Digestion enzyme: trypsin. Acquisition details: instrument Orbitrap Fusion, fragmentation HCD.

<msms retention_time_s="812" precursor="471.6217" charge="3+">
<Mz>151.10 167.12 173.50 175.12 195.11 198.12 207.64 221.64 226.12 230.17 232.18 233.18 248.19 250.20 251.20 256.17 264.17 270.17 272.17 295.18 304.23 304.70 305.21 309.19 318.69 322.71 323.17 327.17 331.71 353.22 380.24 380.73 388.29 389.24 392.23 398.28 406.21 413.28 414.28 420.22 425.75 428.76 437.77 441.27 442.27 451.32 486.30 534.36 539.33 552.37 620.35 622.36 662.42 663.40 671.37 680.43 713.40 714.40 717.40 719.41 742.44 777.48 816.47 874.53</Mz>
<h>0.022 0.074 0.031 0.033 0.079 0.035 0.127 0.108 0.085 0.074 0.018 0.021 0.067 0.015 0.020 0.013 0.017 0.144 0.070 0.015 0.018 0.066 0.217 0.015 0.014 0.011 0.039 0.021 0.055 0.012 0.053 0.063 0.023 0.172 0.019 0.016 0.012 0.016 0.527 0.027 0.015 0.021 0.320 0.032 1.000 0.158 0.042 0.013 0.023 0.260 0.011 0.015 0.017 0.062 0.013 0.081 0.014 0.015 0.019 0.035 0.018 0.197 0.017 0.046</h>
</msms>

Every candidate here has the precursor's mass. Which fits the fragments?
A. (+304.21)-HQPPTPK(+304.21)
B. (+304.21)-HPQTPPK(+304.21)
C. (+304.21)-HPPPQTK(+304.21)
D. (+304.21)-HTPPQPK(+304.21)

C fits best.

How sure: very high, 99%
Fragment annotation: 167.12 -> internal PP-CO; 195.11 -> internal PP; 198.12 -> internal PQ-CO; 221.64 -> b1^2; 226.12 -> internal PQ; 270.17 -> b2^2; 305.21 -> intact tag; 318.69 -> b3^2; 323.17 -> internal PPQ; 327.17 -> internal PQT; 331.71 -> y3-H2O^2; 380.24 -> y4-H2O^2; 380.73 -> y4-NH3^2; 389.24 -> y4^2; 414.28 -> a1; 420.22 -> internal PPPQ; 428.76 -> y5-H2O^2; 437.77 -> y5^2; 442.27 -> b1; 451.32 -> y1; 486.30 -> y6^2; 534.36 -> y2-H2O; 539.33 -> b2; 552.37 -> y2; 662.42 -> y3-H2O; 663.40 -> y3-NH3; 680.43 -> y3; 777.48 -> y4; 874.53 -> y5